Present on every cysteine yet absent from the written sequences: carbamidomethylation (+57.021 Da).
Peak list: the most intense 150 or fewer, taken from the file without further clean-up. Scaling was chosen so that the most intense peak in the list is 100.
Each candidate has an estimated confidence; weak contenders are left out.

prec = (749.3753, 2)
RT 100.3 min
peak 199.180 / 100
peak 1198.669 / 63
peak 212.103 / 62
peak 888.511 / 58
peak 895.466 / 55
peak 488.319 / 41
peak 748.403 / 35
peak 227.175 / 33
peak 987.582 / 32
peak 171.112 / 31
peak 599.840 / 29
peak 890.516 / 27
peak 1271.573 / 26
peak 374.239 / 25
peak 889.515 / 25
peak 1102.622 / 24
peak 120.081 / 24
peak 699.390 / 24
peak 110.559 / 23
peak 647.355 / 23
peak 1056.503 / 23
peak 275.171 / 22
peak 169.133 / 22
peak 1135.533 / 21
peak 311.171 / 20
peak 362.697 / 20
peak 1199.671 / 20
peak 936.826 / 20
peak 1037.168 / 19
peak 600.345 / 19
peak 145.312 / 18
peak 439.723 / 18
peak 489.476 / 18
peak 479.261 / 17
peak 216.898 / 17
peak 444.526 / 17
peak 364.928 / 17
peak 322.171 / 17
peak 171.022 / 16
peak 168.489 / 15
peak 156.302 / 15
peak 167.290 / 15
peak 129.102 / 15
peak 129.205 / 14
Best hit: LLSECFTLCVGAK - 90%
Elemental formula: C65H108N16O20S2
Matched intensity: 29%
Bonds covered: 5 of 12
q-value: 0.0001
Order not shown by the fragments: S3-C5, F6-T7, L8-C9, G11-K13
Assignments:
m/z 275.171: y3
m/z 374.239: y4
m/z 647.355: y6
m/z 895.466: y8
m/z 1271.573: y11
m/z 227.175: b2
m/z 129.102: y1-H2O
m/z 439.723: y8-NH3++
m/z 199.180: a2
m/z 120.081: F immonium
Probable co-eluting peptide: VPTPNVSVVDLTVR [z=2] - y4 488.319, y8 888.511, y9 987.582, y11 1198.669

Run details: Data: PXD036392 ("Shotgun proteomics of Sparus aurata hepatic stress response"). The specimen is from Sparus aurata. Recorded for this sample: material: liver; trial: overcrowding; time: 54 days. Protease used: trypsin. Acquired on Q Exactive.